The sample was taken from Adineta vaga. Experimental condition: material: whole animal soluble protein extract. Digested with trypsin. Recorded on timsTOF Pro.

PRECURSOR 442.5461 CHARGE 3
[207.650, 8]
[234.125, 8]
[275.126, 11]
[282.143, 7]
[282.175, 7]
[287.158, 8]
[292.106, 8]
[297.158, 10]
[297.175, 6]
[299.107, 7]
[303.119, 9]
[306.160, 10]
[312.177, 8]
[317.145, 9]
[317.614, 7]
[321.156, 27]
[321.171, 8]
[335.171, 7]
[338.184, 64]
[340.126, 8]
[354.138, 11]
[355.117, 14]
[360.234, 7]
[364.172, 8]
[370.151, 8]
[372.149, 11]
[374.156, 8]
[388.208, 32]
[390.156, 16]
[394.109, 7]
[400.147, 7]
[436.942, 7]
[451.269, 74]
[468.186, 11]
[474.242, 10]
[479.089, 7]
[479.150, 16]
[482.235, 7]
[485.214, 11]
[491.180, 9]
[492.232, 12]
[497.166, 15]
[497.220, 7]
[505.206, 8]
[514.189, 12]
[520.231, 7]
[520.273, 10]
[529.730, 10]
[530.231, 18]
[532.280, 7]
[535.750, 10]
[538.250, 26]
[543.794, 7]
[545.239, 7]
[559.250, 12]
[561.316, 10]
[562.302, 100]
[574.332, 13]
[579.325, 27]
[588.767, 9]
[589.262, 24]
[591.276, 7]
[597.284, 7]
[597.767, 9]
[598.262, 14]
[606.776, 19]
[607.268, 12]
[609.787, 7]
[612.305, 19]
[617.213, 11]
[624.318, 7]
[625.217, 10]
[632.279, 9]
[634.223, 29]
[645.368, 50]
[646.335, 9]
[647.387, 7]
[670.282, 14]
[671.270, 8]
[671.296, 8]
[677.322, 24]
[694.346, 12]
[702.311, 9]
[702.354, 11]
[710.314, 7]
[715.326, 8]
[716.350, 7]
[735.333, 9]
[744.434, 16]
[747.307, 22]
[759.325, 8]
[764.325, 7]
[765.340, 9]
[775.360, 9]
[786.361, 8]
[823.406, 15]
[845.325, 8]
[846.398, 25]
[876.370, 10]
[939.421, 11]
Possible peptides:
* IHHDEDQLYR (confident)
Theoretical neutral mass: 1324.6160 Da | Error: +0.3 ppm | Explained intensity: 38% | Backbone bonds with an ion: 8 of 9 | Observed mass: 1324.616 Da
What each peak is: 321.156 -> y2-NH3 | 338.184 -> y2 | 374.156 -> b6^2 | 388.208 -> b3 | 451.269 -> y3 | 497.166 -> internal HDED | 529.730 -> y8-NH3^2 | 538.250 -> y8^2 | 561.316 -> y4-H2O | 562.302 -> y4-NH3 | 579.325 -> y4 | 597.767 -> y9-H2O^2 | 598.262 -> y9-NH3^2 | 606.776 -> y9^2 | 632.279 -> b5 | 677.322 -> y5-NH3 | 694.346 -> y5 | 747.307 -> b6 | 823.406 -> y6